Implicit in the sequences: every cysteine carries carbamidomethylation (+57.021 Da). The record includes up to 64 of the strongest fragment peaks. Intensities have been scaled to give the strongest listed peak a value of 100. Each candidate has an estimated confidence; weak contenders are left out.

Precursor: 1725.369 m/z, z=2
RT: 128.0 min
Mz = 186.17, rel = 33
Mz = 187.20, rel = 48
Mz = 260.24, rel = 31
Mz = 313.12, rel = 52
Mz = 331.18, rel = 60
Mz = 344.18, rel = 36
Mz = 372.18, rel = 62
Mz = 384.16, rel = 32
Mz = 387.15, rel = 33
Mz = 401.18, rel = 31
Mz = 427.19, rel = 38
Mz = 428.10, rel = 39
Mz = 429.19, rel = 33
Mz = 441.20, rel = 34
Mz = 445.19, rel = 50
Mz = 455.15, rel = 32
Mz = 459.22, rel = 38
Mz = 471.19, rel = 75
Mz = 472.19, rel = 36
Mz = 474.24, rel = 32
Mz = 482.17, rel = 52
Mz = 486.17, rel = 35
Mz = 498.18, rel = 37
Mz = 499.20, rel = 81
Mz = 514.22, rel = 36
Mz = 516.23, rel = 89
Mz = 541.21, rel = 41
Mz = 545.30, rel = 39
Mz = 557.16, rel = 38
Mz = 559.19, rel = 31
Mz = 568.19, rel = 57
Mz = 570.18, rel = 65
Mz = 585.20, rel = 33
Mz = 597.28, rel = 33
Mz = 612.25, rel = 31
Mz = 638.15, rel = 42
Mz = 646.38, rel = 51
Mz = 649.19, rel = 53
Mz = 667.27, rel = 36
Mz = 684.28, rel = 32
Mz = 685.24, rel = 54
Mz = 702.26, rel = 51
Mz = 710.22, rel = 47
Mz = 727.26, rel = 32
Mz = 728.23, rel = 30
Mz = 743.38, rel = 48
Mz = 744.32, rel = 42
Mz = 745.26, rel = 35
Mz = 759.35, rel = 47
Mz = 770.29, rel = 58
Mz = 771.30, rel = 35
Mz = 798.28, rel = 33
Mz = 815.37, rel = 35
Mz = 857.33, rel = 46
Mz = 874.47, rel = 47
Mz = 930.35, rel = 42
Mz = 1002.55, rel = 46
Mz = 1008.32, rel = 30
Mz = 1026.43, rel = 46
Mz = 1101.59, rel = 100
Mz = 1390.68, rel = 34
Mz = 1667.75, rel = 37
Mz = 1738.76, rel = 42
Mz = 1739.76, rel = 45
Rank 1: SVANSQDIDLVVDANAVAYNSSDVKDITADVLK
P(correct): 0.99
Mods: none | Formula: C147H241N39O56 | Matched intensity: 39% | Bonds covered: 17 of 32 | Residues the ladder does not order: S1-V2, A3-N4, Q6-D7, L10-V17, Y19-N20, S21-D23, D30-V31, L32-K33
Annotated peaks: y2 = 260.24, y4 = 474.24, y5 = 545.30, y6 = 646.38, y7 = 759.35, y8 = 874.47, y9 = 1002.55, y10 = 1101.59, y13 = 1390.68, y15 = 1667.75, y16 = 1738.76, b2 = 187.20, b4 = 372.18, b5 = 459.22, b7 = 702.26, b8 = 815.37, b9 = 930.35, b5-H2O = 441.20, b6-NH3 = 570.18, b7-H2O = 684.28, b7-NH3 = 685.24, b10-NH3 = 1026.43, a4 = 344.18, y16 isotope = 1739.76

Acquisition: Sample from Escherichia coli. The sample: material: cells. Digested with trypsin. The instrument in this experiment was Orbitrap Fusion Lumos. Fragment tolerance: 0.5 m/z.